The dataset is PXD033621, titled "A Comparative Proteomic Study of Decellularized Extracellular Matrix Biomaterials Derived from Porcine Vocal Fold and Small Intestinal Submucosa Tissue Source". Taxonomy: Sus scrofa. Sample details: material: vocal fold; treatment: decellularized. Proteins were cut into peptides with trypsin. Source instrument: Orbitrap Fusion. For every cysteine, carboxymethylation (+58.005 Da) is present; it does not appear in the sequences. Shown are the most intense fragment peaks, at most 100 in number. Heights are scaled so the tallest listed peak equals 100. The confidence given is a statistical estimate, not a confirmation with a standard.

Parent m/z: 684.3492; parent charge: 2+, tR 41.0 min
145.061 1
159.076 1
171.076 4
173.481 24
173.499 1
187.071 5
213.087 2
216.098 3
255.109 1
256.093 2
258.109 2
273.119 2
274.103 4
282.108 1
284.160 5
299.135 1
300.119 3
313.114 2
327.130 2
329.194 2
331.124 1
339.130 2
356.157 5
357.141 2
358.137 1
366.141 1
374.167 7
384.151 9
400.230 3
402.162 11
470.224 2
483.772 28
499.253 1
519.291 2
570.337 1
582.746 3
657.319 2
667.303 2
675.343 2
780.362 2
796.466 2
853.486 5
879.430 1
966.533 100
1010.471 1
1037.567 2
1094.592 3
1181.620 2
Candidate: GESGAP[+15.9949]GLP[+15.9949]GIAGPR (75%)
Marked peaks: 329.194 (y3); 400.230 (y4); 570.337 (y6); 796.466 (y8); 853.486 (y9); 966.533 (y10); 483.772 (y10++); 1037.567 (y11); 519.291 (y11++); 1094.592 (y12); 1181.620 (y13); 187.071 (b2); 274.103 (b3); 331.124 (b4); 402.162 (b5); 256.093 (b3-H2O); 313.114 (b4-H2O); 384.151 (b5-H2O); 667.303 (b8-H2O); 159.076 (a2); 374.167 (a5); 675.343 (p-H2O++); 145.061 (internal SG); 171.076 (internal P[+15.9949]G); 216.098 (internal SGA); 284.160 (internal P[+15.9949]GL); 299.135 (internal GAP[+15.9949]G)